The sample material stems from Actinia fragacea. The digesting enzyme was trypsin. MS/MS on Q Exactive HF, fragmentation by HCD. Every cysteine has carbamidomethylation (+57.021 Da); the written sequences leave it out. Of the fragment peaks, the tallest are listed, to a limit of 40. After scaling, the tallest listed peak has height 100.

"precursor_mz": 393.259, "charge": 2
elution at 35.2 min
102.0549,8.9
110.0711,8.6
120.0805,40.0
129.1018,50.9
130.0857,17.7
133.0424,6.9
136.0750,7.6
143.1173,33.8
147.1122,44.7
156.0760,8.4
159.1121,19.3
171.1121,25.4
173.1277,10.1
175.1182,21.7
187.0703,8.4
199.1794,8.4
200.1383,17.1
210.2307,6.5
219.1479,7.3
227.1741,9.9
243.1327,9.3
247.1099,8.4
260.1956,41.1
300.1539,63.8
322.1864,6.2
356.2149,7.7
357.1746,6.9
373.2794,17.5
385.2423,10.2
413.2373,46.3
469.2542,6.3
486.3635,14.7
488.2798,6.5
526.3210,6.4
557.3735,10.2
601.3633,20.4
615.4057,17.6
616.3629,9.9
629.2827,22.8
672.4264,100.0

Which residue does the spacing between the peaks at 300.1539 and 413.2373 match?
For a gap of 113.0834, the match is leucine or isoleucine (L/I), with residue mass 113.0841.

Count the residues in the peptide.
Number of residues: 7.

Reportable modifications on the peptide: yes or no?
No, nothing to report.

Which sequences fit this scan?
LGEIIIK [strong]

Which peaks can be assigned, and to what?
E immonium: 102.0549
y1-H2O: 129.1018
y1-NH3: 130.0857
a2: 143.1173
y1: 147.1122
b2: 171.1121
internal GE: 187.0703
internal II-CO: 199.1794
internal II: 227.1741
internal EI: 243.1327
y2: 260.1956
b3: 300.1539
internal EII: 356.2149
y3: 373.2794
a4: 385.2423
b4: 413.2373
y4: 486.3635
b5: 526.3210
y5: 615.4057
y6: 672.4264

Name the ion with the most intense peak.
m/z 672.4264 is assigned as y6, that is, the last 6 residues (GEIIIK), charge 1+.